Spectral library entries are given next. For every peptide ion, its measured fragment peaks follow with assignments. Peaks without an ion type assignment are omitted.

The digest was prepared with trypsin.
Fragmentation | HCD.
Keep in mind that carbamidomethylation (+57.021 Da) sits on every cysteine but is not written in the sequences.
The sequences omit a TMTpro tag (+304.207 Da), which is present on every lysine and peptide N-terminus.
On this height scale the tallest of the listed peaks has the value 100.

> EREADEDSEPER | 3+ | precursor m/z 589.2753
102.0541[15] = imm E
112.0862[5] = imm R-NH3
158.0913[6] = y1-NH3
175.1177[84] = y1
295.6812[10] = b2++
305.2123[18] = whole tag
360.2007[8] = b3++
384.1857[31] = y3-NH3
387.2080[8] = b4-NH3++
401.2121[98] = y3
453.2329[66] = b5++
517.7542[14] = b6++
575.2674[64] = b7++
583.2718[9] = precursor-H2O+++
583.6040[17] = precursor-H2O+++ iso1
617.2849[81] = y5
618.7830[19] = b8++
666.7861[11] = y11++
674.2993[9] = b9-H2O++
674.8010[10] = b9-H2O++ iso1
683.3041[100] = b9++
702.3702[19] = b3-NH3
732.3106[11] = y6
796.3456[33] = b11++
861.3530[54] = y7
976.3774[13] = y8
1047.4115[9] = y9
Confidence: very strong